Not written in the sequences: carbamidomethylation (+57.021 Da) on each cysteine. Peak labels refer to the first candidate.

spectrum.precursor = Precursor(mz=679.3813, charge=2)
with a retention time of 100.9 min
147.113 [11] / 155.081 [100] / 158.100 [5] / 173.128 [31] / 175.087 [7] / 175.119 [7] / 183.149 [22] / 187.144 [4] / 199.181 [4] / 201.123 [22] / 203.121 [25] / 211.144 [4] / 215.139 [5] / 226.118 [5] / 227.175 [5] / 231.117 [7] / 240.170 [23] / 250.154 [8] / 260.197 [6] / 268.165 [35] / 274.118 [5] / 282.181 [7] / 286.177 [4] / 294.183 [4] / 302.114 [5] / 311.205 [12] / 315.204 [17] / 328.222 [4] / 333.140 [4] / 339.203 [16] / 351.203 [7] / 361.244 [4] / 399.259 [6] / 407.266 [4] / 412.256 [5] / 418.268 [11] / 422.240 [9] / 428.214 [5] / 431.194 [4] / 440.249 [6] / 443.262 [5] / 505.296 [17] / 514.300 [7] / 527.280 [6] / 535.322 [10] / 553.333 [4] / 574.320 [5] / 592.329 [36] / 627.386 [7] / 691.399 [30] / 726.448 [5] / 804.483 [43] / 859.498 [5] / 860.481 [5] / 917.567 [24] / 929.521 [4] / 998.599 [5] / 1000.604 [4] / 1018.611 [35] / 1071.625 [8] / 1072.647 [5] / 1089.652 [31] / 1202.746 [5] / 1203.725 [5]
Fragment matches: 147.11: y1 +K, 998.60: y10, 231.12: b2 +MV, 203.12: a2
First choice: MVEGVNILANAVK
Probability: 90%
Modifications: none | Molecular formula: C59H104N16O18S | Calculated monoisotopic mass: 1356.7435 Da | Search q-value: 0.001 | Protein match: Chaperonin GroEL (groEL, Q1LQS4) | Organism: Cupriavidus metallidurans | Neutral mass: 1356.748 Da | Order not shown by the fragments: M1-V2, G4-V12

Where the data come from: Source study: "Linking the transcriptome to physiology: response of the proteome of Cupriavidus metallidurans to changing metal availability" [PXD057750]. Sample source (organism): Cupriavidus metallidurans CH34. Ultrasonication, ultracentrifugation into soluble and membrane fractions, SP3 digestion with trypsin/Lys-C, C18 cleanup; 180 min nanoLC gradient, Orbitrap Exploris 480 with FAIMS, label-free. Sample details: medium: Tris-buffered mineral salt medium with sodium gluconate. The enzyme used for digestion was trypsin. Acquired on Orbitrap Exploris 480 with HCD.